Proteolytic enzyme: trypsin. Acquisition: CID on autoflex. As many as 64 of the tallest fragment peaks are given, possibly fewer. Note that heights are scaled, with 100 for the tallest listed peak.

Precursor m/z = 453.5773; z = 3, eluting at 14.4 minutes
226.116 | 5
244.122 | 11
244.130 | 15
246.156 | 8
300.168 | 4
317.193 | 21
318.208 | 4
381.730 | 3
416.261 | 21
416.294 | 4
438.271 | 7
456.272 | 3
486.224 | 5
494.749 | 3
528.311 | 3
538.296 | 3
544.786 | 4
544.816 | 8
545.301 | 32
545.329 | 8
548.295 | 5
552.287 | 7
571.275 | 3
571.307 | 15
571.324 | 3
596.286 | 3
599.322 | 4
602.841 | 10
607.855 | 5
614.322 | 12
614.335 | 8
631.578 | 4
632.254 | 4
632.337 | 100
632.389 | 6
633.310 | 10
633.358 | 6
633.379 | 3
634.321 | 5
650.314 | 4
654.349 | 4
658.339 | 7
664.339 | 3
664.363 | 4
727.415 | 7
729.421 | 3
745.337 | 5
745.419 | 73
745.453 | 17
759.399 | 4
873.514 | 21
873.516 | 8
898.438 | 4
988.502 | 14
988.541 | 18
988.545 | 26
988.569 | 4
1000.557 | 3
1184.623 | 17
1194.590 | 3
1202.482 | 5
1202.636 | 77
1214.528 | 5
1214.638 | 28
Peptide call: (+57.02)-VDVDKLSEVAAR
ID confidence: fair
Alternative assignments: VD(+57.02)VDKLSEVAAR (speculative)
Fragment assignments for the first candidate: 246.156 y2, 317.193 y3, 416.261 y4, 545.301 y5, 632.337 y6, 745.419 y7, 873.516 y8, 988.541 y9, 1202.636 y11, 486.224 b4, 1184.623 b11, 300.168 y3-NH3, 727.415 y7-H2O, 244.130 a2